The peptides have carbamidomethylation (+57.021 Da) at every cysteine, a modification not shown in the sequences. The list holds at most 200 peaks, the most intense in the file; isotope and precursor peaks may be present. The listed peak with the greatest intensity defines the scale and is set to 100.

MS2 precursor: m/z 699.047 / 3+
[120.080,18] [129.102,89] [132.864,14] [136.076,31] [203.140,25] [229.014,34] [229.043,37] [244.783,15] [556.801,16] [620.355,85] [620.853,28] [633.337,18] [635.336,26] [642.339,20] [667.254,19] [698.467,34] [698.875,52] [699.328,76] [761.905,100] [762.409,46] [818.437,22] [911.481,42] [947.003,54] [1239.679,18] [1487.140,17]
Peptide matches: {"KAQPARPPPPAQPGEIGEAIA": 0.90}
Modified residues: none
Chemical formula: C93H151N27O28
Calculated monoisotopic mass: 2094.1222 Da
Cleavages seen: 5 of 20
Precursor neutral mass: 2094.119 Da
Peak annotations: 203.140 is y2, 620.355 is b12++, 620.853 is b12++ M+1, 761.905 is b15++, 762.409 is b15++ M+1, 818.437 is b16++, 911.481 is b18++, 947.003 is b19++, 1239.679 is b12

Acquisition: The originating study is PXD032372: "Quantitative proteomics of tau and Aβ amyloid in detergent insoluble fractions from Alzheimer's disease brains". Organism of origin: Homo sapiens. Experimental condition: material: frontal cortex; clinical group: Alzheimer's disease. The protein sample was treated with Lys-N for digestion. Spectra were recorded on Orbitrap Eclipse using HCD fragmentation.